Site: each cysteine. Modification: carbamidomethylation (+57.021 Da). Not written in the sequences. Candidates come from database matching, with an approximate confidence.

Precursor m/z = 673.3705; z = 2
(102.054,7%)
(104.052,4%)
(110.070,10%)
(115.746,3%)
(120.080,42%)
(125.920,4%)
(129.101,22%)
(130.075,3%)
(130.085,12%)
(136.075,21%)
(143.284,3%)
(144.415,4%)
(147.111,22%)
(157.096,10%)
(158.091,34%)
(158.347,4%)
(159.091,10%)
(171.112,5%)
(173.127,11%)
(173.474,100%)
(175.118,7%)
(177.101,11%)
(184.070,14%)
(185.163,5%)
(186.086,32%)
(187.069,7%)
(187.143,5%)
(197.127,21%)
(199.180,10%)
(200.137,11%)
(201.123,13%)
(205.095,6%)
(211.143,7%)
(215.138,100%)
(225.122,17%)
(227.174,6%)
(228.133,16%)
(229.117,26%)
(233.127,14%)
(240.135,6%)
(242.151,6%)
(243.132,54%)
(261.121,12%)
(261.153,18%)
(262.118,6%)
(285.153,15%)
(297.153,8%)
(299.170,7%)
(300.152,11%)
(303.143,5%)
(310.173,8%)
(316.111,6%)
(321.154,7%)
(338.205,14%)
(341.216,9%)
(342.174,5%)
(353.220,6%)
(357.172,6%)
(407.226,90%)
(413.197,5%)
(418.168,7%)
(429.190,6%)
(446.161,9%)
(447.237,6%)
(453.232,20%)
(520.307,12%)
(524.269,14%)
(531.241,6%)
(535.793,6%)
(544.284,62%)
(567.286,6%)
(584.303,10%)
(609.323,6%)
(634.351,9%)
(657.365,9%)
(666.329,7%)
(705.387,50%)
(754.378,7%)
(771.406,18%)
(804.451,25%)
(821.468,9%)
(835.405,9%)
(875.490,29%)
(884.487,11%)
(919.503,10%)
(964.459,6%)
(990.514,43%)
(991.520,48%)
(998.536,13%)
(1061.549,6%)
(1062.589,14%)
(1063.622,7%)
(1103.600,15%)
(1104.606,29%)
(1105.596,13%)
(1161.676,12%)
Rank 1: ELLDAVANLPYK
Confidence: 0.99
Mods: none | Molecular formula: C62H100N14O19 | Calculated monoisotopic mass: 1344.7289 Da | Precursor error: -1.8 ppm | Share of listed intensity explained: 44% | Backbone bonds with an ion: 10 of 11 | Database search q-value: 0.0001 | From protein: Collagen alpha-1(XII) chain (ROHU_008913, A0A498M2L1) | Position in protein: 1319-1330 | Species: Labeo rohita | Observed mass: 1344.726 Da
Peak labels: 102.054 a1 | 129.101 y1-H2O | 130.085 y1-NH3 | 136.075 Y immonium | 147.111 y1 | 215.138 a2 | 225.122 b2-H2O | 243.132 b2 | 285.153 internal VAN | 299.170 internal ANL | 300.152 internal LDA | 310.173 y2 | 338.205 b3-H2O | 357.172 internal DAVA | 407.226 y3 | 453.232 b4-H2O | 520.307 y4 | 524.269 b5-H2O | 634.351 y5 | 705.387 y6 | 804.451 y7 | 875.490 y8 | 990.514 y9 | 991.520 y9 isotope | 1103.600 y10

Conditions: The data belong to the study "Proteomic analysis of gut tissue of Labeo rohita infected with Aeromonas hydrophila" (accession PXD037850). Species: Labeo rohita. Sample conditions: material: intestine tissue; treatment: vehicle (PBS injection); time: 48 hours post infection. Digest: trypsin. MS/MS on Orbitrap Fusion, fragmentation by HCD.